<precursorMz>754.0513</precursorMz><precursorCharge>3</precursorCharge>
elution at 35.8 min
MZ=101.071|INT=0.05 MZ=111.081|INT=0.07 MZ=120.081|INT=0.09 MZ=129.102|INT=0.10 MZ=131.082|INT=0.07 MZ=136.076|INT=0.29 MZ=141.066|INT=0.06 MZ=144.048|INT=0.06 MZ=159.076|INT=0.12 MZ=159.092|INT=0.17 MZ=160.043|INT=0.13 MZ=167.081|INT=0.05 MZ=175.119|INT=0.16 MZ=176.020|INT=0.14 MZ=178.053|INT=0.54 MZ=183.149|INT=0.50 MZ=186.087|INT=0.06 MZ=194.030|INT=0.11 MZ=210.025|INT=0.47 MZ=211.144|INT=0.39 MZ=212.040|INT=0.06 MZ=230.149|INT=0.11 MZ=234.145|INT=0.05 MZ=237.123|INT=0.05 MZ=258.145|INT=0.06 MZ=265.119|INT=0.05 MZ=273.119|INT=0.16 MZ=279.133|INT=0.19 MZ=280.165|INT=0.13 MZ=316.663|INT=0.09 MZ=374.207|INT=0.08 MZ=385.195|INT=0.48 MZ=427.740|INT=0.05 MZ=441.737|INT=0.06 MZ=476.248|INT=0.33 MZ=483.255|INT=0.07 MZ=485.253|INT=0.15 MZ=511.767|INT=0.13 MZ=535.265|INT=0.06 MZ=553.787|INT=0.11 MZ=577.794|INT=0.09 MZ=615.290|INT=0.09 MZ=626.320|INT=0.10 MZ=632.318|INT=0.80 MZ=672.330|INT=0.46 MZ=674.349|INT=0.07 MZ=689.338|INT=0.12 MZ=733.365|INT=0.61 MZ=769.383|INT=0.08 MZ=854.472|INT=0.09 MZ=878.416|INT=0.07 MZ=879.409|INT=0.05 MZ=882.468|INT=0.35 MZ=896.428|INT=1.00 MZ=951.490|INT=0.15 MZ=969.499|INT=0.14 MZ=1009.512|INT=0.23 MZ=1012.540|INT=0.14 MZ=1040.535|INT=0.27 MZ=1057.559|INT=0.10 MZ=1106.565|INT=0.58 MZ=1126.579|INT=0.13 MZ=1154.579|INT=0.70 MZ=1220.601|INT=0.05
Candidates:
1. [Carbamidomethyl]-SIREEPLSANPLYTPSC[Carbamidomethyl]LR, possible, 60%
Observed mass: 2259.132 Da
Fragment annotation:
internal SA-CO 131.082
Imm-Y 136.076
internal SA-H2O 141.066
internal SA 159.076
y1 175.119
internal PL-CO 183.149
internal AN 186.087
internal PL 211.144
a2 230.149
internal YT-CO 237.123
b2 258.145
internal YT 265.119
internal SAN 273.119
y5²⁺ 316.663
internal PLY 374.207
b6²⁺ 385.195
b7²⁺ 441.737
b8-H2O²⁺ 476.248
internal PLSAN 483.255
b8²⁺ 485.253
b9-H2O²⁺ 511.767
y4 535.265
y9²⁺ 553.787
b10²⁺ 577.794
y5-NH3 615.290
b11²⁺ 626.320
y5 632.318
b5 672.330
b12-NH3²⁺ 674.349
y6 733.365
b6 769.383
a7 854.472
y7-H2O 878.416
y7-NH3 879.409
b7 882.468
y7 896.428
b8-H2O 951.490
b8 969.499
y8 1009.512
a9 1012.540
b9 1040.535
y9 1106.565
a10 1126.579
b10 1154.579
y10 1220.601

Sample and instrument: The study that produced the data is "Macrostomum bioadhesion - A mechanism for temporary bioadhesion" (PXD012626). The biological material was derived from Macrostomum lignano. Sample details: strain: DV1; material: adhesive footprints. Protein digestion was performed with trypsin. Acquired on Q Exactive with HCD.